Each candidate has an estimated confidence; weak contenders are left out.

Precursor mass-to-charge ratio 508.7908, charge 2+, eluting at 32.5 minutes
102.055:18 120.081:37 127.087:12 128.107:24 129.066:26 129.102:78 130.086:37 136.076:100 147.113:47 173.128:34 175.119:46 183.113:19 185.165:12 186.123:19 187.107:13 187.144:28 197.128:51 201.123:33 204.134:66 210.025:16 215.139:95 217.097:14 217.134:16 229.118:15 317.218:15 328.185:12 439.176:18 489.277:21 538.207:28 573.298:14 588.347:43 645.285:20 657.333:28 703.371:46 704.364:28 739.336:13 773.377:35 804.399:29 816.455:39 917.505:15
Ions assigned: 173.128 [a2+], 175.119 [y1+], 183.113 [b2-H2O+], 201.123 [b2+], 328.185 [int. LDV], 489.277 [y4+], 588.347 [y5+], 703.371 [y6+], 816.455 [y7+], 917.505 [y8+]
Match: VTLDVVQSR
Est. probability: 99%
Other contenders: -
PTMs: none
Molecular formula: C43H77N13O15
Monoisotopic mass: 1015.5662 Da
Mass error: +0.8 ppm
Explained intensity: 24%
Cleavages seen: 6 of 8
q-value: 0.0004
Organism: Phaeodactylum tricornutum
Measured neutral mass: 1015.567 Da
Stretches of unproven order: V6-S8

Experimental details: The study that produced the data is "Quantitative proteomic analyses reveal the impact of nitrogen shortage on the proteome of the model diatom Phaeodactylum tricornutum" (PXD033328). Organism(s): Phaeodactylum tricornutum. Experimental condition: strain: Pt1 CCMP2561; material: cells; time: 7 days. Protein cleavage by trypsin. The instrument in this experiment was Q Exactive HF; ions were fragmented by HCD.